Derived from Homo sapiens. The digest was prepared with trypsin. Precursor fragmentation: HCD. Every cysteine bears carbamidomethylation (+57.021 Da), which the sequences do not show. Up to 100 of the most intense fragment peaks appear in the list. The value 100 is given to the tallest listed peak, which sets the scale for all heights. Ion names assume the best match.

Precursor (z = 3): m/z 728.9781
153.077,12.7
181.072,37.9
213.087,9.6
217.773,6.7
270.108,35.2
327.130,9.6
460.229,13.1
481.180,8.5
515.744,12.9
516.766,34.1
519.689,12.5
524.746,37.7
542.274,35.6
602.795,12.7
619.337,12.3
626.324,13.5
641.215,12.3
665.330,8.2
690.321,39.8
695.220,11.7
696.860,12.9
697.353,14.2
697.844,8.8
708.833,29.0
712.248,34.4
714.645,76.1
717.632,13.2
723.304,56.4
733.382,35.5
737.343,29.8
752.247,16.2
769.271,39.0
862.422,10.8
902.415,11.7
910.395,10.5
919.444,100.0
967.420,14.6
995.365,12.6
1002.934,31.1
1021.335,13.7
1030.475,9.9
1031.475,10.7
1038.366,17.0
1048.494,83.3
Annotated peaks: {"619.34": "y6", "733.38": "y7", "862.42": "y8", "919.44": "y9", "460.23": "y9 2+", "1048.49": "y10", "524.75": "y10 2+", "602.80": "y12 2+", "708.83": "y14 2+", "737.34": "y15 2+", "967.42": "y19 2+", "1002.93": "y20 2+", "181.07": "b1", "481.18": "b4", "641.22": "b5", "712.25": "b6", "769.27": "b7", "1038.37": "b10", "519.69": "b10 2+", "902.42": "y9-NH3", "1030.48": "y10-H2O", "1031.48": "y10-NH3", "515.74": "y10-H2O 2+", "695.22": "b6-NH3", "752.25": "b7-NH3", "1021.34": "b10-NH3", "153.08": "a1", "723.30": "precursor-NH3 3+", "213.09": "int(PD)", "270.11": "int(GPD)", "327.13": "int(GPDG)"}
Rank 1: [Carbamyl]-HADNCAGPDGVEGENGGETKK
How sure: near certain
Formula: C85H133N29O37S; Monoisotopic mass: 2183.9138 Da; Error: -0.6 ppm; Share of listed intensity explained: 73%; Observed mass: 2183.912 Da; Residues the ladder does not order: D3-N4, P8-D9, G16-K21